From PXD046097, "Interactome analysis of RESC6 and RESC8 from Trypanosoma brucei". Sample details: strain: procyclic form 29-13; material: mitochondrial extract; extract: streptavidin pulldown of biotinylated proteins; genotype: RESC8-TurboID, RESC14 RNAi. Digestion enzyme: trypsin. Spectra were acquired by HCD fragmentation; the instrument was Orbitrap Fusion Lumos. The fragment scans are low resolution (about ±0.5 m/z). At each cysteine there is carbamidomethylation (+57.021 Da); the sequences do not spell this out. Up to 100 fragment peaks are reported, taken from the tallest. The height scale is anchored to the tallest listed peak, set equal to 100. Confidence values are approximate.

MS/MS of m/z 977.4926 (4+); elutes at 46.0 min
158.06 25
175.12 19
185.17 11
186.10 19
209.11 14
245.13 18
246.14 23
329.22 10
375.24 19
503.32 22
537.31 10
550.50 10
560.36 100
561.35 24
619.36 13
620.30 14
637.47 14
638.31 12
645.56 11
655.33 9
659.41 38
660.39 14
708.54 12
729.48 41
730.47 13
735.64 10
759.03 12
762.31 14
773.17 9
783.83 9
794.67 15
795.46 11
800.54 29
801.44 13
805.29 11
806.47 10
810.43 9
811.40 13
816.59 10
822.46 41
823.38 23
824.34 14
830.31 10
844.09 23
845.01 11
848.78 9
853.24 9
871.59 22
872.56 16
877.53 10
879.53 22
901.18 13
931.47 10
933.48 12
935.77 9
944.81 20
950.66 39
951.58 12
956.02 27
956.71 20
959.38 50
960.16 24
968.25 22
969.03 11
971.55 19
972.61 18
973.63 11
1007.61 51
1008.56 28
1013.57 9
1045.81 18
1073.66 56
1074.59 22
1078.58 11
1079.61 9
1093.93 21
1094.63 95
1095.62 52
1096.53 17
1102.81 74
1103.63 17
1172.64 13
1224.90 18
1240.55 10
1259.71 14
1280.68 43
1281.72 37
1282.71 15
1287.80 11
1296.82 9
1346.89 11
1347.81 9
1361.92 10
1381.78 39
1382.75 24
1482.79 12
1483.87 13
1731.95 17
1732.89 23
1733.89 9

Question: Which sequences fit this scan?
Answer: IICGTHGAGIVAHQTAVNSSDNPM(ox)LSSVTTAAPAADLSR
Estimated probability: 99%
Other possibilities: nothing close

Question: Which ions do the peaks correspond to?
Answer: 1102.81: b22 2+ | 1073.66: y11 | 729.48: y7 | 659.41: b20 3+ | 800.54: y8 | 844.09: b17 2+ | 1074.59: y11 M+1 | 871.59: y9 | 944.81: b19 2+ | 375.24: y3 | 175.12: y1 | 1045.81: b21 2+ | 1224.90: b24 2+ | 872.56: y9 M+1 | 794.67: b16 2+ | 1259.71: y13 | 901.18: b18 2+ | 730.47: y7 M+1 | 801.44: y8 M+1 | 1172.64: y12 | 708.54: b14 2+ | 759.03: b15 2+ | 1346.89: y14 | 1287.80: b13 | 537.31: y11 2+ | 935.77: b19-H2O 2+ | 1347.81: y14 M+1 | 810.43: b8

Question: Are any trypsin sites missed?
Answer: It has none.